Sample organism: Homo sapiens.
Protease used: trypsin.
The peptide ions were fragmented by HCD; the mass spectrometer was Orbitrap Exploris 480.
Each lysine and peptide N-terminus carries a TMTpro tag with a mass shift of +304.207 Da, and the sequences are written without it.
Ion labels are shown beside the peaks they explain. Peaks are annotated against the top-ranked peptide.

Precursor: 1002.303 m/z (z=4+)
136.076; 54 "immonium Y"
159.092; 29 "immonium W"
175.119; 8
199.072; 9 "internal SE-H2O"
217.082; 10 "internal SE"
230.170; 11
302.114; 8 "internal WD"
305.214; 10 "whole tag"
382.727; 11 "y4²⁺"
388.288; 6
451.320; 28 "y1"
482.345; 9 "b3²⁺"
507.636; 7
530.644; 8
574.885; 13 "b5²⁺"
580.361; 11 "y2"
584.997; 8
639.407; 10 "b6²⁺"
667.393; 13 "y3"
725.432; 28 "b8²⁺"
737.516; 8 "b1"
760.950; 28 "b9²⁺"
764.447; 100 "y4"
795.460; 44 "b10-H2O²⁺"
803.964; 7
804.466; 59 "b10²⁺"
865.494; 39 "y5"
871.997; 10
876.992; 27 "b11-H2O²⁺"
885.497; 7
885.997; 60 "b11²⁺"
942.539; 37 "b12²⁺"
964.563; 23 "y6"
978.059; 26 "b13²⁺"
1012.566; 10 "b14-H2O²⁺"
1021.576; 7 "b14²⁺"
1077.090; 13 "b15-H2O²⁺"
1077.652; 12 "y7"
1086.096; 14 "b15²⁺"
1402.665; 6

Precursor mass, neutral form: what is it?
In daltons, 4005.183, from (m/z − 1.00728) × 4.

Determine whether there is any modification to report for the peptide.
None to report.

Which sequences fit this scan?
{"KILGQEGDASYLASEISTWDGVIVTPSEK": "almost certain, 99%"}